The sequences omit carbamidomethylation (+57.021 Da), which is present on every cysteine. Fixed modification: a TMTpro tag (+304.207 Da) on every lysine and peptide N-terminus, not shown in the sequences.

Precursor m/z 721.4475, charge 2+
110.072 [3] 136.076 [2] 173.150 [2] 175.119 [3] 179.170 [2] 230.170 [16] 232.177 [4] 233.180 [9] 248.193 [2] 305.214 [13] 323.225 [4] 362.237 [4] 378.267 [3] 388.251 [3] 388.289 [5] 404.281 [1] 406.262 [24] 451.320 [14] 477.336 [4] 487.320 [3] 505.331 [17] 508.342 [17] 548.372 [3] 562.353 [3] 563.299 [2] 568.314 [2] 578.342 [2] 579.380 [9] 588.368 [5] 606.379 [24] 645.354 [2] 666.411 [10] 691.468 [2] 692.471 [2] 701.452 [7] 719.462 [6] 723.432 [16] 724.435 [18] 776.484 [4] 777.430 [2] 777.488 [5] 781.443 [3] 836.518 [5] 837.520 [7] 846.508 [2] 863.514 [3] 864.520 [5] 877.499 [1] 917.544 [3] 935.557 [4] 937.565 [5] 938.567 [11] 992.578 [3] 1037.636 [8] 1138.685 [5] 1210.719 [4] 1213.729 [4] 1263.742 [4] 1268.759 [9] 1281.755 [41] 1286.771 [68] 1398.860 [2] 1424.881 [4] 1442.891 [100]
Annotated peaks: y1 +K = 451.32, y2 +G = 508.34, y3 +A = 579.38, y4 +S = 666.41, y5 +G = 723.43, y6 +I = 836.52, y7 +T = 937.57, b1 +T = 406.26, b2 +V = 505.33, b3 +T = 606.38, b4 +I = 719.46, b5 +G = 776.48, b6 +S = 863.51, y3-NH3 = 562.35, b2-H2O = 487.32, b3-H2O = 588.37, b4-H2O = 701.45, a1 = 378.27, a2 = 477.34, a4 = 691.47, cleaved tag = 305.21
Top hit: TVTIGSAGK (near certain)
Modified residues: only the fixed ones | Error: +0.5 ppm | Backbone bonds with an ion: 8 of 8 | Taxon: Python bivittatus | Precursor neutral mass: 1440.880 Da | Residues the ladder does not order: none

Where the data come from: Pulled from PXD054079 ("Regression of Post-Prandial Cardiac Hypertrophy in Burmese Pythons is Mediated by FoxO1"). The sample originates from Python bivittatus. Sample details: material: heart ventricle tissue; mixed: pooled feeding timepoints (TMT multiplex). The protease used was trypsin. The data come from Q Exactive HF-X. The peak lists were processed by MaxQuant, which moves fragments of known charge to their 1+ m/z.